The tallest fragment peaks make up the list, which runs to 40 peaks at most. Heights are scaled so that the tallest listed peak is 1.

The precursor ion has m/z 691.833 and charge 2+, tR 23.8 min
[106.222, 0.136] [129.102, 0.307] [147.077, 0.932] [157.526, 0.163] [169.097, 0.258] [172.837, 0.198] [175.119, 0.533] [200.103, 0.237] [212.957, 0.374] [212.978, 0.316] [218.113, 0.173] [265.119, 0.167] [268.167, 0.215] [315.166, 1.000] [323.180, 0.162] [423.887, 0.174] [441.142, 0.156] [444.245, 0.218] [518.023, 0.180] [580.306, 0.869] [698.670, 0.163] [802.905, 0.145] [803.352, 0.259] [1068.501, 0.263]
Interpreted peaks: 147.077 = y1 +Q | 218.113 = y2 +A | 315.166 = y3 +P | 580.306 = y6 +PPA | 444.245 = b4 | 803.352 = b7 +PDM[+15.9949] | 1068.501 = b10 +PPA | 200.103 = y2-H2O | 169.097 = internal PA
Best hit: IDKSPDM[+15.9949]PPAPAQ (fairly confident)
Modifications: oxidation on M7; Calculated mass: 1381.6548 Da; Bonds covered: 5 of 12; Organism: Bos taurus; Observed mass: 1381.651 Da; Termini: one end was not made by the enzyme; Stretches of unproven order: I1-S4, P5-M7, P8-A10

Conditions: Species of origin: Bos taurus. The digest was prepared with trypsin. The experiment used Q Exactive HF as its mass spectrometer.